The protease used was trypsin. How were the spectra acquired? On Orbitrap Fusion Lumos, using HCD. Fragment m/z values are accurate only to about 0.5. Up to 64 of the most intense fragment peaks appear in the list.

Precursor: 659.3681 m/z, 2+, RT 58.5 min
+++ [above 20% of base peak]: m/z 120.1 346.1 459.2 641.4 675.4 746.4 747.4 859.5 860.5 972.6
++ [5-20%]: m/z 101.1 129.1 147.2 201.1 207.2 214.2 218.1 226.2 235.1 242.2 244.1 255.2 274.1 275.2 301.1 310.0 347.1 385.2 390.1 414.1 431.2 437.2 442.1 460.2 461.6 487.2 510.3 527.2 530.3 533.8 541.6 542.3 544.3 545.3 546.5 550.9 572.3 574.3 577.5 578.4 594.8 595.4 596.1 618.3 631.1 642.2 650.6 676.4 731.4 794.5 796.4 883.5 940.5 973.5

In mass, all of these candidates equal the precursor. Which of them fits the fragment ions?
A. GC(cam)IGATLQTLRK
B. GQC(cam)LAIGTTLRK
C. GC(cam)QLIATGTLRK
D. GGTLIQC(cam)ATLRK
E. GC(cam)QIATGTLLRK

Choice C, GC(cam)QLIATGTLRK.

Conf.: near certain, 99%
Labelled peaks: 746.4 y7, 859.5 y8, 346.1 b3, 675.4 y6, 459.2 b4, 747.4 y7 13C, 860.5 y8 13C, 972.6 y9, 574.3 y5, 650.6 parent-H2O^2, 218.1 b2, 431.2 a4, 550.9 y10^2, 129.1 y1-H2O, 147.2 y1, 973.5 y9 13C, 544.3 a5, 676.4 y6 13C, 460.2 b4 13C, 572.3 b5, 442.1 b4-NH3, 631.1 y11^2